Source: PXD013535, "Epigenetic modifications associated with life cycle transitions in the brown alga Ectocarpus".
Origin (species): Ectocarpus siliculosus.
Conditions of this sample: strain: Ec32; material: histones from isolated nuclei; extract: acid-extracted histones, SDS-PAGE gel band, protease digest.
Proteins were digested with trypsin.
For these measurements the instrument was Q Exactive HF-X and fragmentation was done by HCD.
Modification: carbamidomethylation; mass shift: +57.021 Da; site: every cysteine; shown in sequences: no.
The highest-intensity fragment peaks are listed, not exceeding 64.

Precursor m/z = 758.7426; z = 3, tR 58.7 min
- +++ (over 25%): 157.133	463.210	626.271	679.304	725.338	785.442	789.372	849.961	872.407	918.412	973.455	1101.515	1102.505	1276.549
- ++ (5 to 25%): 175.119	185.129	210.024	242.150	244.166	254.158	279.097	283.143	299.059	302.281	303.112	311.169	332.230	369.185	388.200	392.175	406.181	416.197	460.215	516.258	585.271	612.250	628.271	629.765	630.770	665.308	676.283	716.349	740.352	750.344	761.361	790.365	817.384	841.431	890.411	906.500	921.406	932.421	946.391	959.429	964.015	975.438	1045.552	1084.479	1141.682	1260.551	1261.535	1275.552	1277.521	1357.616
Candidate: ALYDIESQNVNTLIRPDGKK
Estimated confidence: very likely
Formula: C99H164N28O33; Calculated monoisotopic mass: 2273.2016 Da; Bonds covered: 7 of 19; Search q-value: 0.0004; Protein: Large ribosomal subunit protein uL23 N-terminal domain-containing protein (Esi_0184_0026, D7FP15); Location: 103-122; Measured neutral mass: 2273.206 Da; Residues whose order the peaks leave open: A1-L2, S7-V10, N11-D17, G18-K20
Assigned peaks: 157.133 is a2, 185.129 is b2, 332.230 is y3, 463.210 is b4, 785.442 is y14^2, 841.431 is y15-NH3^2, 849.961 is y15^2, 906.500 is y16^2, 964.015 is y17^2, 1045.552 is y18^2, 1141.682 is y10